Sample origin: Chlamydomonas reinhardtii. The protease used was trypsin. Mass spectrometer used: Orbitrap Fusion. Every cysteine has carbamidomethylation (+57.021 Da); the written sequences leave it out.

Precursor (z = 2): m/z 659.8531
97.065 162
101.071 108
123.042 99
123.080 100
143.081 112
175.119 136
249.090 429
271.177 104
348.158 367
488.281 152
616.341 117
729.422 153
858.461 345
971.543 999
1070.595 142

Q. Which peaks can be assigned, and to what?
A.
y1 +R 175.119
y4 +AEL 488.281
y5 +Q 616.341
y6 +L 729.422
y7 +E 858.461
y8 +L 971.543
b2 +M(+15.99)T 249.090
b3 +V 348.158
y2-NH3 271.177
Imm-Q 101.071

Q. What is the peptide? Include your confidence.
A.
1) M(+15.99)TVLELQAELR - 99%

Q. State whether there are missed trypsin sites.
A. No missed sites.